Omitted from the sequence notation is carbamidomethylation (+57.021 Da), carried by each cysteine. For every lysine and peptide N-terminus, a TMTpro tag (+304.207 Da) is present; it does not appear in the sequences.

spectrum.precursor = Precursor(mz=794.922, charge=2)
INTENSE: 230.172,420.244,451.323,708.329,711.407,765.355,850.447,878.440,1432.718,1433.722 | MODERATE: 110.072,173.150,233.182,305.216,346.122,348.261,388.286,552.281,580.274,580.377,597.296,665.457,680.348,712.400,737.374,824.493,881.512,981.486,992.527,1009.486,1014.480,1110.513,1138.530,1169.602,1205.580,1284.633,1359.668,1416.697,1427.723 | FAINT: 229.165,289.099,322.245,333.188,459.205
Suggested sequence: DCQGLMEK
Confidence in the match: 99%
Calculated mass: 1587.8246 Da; Share of listed intensity explained: 59%; Organism: Mus musculus; Neutral mass: 1587.829 Da; Residues whose order the peaks leave open: none
Interpreted peaks:
ion	m/z
int(CQ)	289.099
whole tag	305.216
int(CQG)	346.122
b1	420.244
y1	451.323
int(CQGL)	459.205
a2	552.281
b2	580.274
b3	708.329
y3	711.407
b4	765.355
y4	824.493
a5	850.447
b5	878.440
y5	881.512
a6	981.486
b6	1009.486
b7	1138.530
y7	1169.602

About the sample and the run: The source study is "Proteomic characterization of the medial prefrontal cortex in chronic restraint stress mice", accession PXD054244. Sample organism: Mus musculus. Conditions of this sample: material: medial prefrontal cortex. The digestion used trypsin. Source instrument: Orbitrap Fusion Lumos.